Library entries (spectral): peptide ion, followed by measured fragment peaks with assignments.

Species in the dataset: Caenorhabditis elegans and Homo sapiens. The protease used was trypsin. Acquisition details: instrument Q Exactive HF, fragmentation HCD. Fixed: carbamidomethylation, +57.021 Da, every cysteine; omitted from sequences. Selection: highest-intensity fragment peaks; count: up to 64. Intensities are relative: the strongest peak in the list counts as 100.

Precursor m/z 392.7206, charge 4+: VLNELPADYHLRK
110.07  26 "immonium H" / 120.08  17 / 129.07  7 / 129.10  14 "y1-H2O" / 130.09  6 "y1-NH3" / 136.08  18 "immonium Y" / 141.10  70 "int. PA-CO" / 147.11  9 "y1" / 169.10  32 "int. PA" / 175.12  11 /
183.11  10 / 185.06  12 / 185.16  69 "a2" / 199.07  6 / 213.16  67 "b2" / 216.10  26 "int. NE-CO" / 226.08  49 "int. NE-H2O" / 228.13  21 "int. LN" / 244.09  73 "int. NE" / 251.10  9 /
277.18  23 "y4^2" / 284.12  57 "int. PAD" / 288.20  17 / 301.13  15 "int. YH" / 302.72  13 / 303.21  14 "y2" / 327.20  62 "b3" / 333.85  20 "y8^3" / 340.15  7 / 343.16  7 /
357.18  30 "int. LNE" / 358.71  28 "y5^2" / 378.69  6 / 385.17  10 / 387.70  7 / 411.23  8 "int. ELPA" / 416.16  10 / 416.23  19 "y6^2" / 416.30  37 "y3" / 419.19  12 /
425.26  11 / 428.25  15 "a4" / 436.23  22 / 436.72  13 / 439.22  11 "b4-NH3" / 451.75  56 "y7^2" / 456.25  32 "b4" / 491.27  7 "y8-H2O^2" / 500.27  100 "y8^2" / 553.36  37 "y4" /
556.25  6 / 584.25  10 "int. PADYH" / 588.33  22 / 661.85  6 / 699.40  6 "y5-NH3" / 703.36  13 / 716.42  46 "y5" / 720.00  6 / 774.39  22 / 831.45  47 "y6" /
871.43  7 / 902.49  55 "y7" / 904.51  6 / 1469.64  7
Chance of being right: 99%

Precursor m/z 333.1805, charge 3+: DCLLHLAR
70.07  13 / 72.08  16 / 84.05  17 / 84.08  17 / 86.10  95 "immonium L/I" / 88.04  40 "a1" / 95.06  5 / 98.02  4 / 98.98  42 / 102.06  31 /
110.07  100 "immonium H" / 112.09  5 "immonium R-NH3" / 116.02  7 / 120.08  42 / 122.07  6 / 123.12  4 / 125.03  6 / 127.05  4 / 129.10  24 / 130.09  12 /
133.04  5 "immonium C(cam)" / 133.06  36 / 136.08  14 / 141.07  4 / 143.09  5 / 147.11  29 / 158.09  6 "y1-NH3" / 159.08  10 / 159.09  12 / 166.06  5 /
170.06  11 / 175.12  32 "y1" / 176.99  20 / 193.10  8 / 199.18  11 / 201.12  7 / 202.11  7 / 223.15  10 "int. LH-CO" / 229.10  4 / 234.12  7 /
235.11  9 / 235.15  8 / 246.13  19 / 246.16  20 "y2" / 248.65  88 "y4^2" / 251.15  20 "int. LH" / 263.15  22 / 268.14  18 / 276.06  6 "b2" / 281.13  4 /
287.68  4 / 288.17  7 / 289.21  5 / 305.20  41 "y5^2" / 315.17  7 / 359.24  48 "y3" / 361.74  6 "y6^2" / 364.23  6 "int. LLH" / 398.22  7 / 426.21  18 /
478.28  4 / 496.30  33 "y4" / 609.38  12 "y5" / 658.81  5
Chance of being right: 99%

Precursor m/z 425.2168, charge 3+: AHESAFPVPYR
102.06  3 "immonium E" / 110.07  16 "immonium H" / 112.09  2 "immonium R-NH3" / 116.07  2 / 120.08  79 "immonium F" / 127.09  2 / 129.10  9 / 130.09  4 / 130.10  2 / 136.08  7 "immonium Y" /
143.12  4 / 144.08  5 / 147.11  7 / 155.08  2 / 157.11  2 "y1-H2O" / 157.13  2 / 158.09  4 "y1-NH3" / 159.08  2 "int. SA" / 166.06  2 / 169.13  29 "int. PV-CO" /
171.11  3 / 173.09  2 / 175.12  44 "y1" / 181.11  3 "a2" / 183.11  2 / 192.08  6 / 197.13  8 "int. PV" / 199.14  2 / 201.12  3 / 206.09  3 /
209.10  23 "b2" / 215.14  2 / 218.12  11 "y3^2" / 233.13  11 "int. PY-CO" / 235.11  2 / 261.12  5 "int. PY" / 267.11  5 "int. HE" / 278.15  4 / 308.15  4 / 321.16  9 "y2-NH3" /
336.13  2 / 338.15  13 "b3" / 338.18  5 "y2" / 348.17  2 / 349.16  2 / 359.20  3 / 406.20  2 / 407.17  6 "b4-H2O" / 417.22  3 "y3-H2O" / 418.21  12 "y3-NH3" /
435.17  3 / 435.23  100 "y3" / 440.19  2 / 450.21  2 / 453.17  4 / 468.22  6 "a5" / 478.20  20 "b5-H2O" / 496.21  24 "b5" / 527.23  2 / 534.30  9 "y4" /
615.29  12 "a6" / 625.27  5 "b6-H2O" / 631.36  25 "y5" / 643.28  41 "b6"
Chance of being right: 99%